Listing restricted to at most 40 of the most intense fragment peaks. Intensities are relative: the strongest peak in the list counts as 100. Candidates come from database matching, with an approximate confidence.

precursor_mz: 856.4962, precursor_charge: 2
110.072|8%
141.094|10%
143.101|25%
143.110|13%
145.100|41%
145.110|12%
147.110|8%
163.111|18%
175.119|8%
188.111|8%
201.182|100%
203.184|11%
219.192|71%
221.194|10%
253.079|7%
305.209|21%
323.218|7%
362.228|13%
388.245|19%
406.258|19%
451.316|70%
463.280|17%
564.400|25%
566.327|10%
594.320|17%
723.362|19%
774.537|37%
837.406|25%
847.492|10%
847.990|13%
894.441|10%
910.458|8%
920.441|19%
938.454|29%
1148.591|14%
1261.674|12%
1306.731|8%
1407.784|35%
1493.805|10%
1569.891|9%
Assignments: 305.209: cleaved tag, 406.258: b1, 451.316: y1, 463.280: b2, 564.400: y2, 566.327: a3, 594.320: b3, 723.362: b4, 774.537: y4, 837.406: b5, 847.492: prec-H2O^2, 847.990: prec-H2O^2+i, 910.458: a6, 920.441: b6-H2O, 938.454: b6, 1148.591: b8, 1261.674: b9, 1306.731: y9
Peptide matches:
* [iTRAQ8plex]-TGMENTPILK[iTRAQ8plex]: near certain, 99%
Monoisotopic mass: 1710.9800 Da | Observed mass: 1710.978 Da

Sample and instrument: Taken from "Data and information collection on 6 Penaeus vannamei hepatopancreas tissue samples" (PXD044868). Taxon: Penaeus vannamei. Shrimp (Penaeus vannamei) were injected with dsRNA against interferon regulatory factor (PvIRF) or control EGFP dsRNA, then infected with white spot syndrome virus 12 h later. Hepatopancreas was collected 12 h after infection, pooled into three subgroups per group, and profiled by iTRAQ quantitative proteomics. Recorded for this sample: material: hepatopancreas; treatment: white spot syndrome virus infection; time: 12 h post infection. Digested with trypsin. Recorded on Q Exactive HF.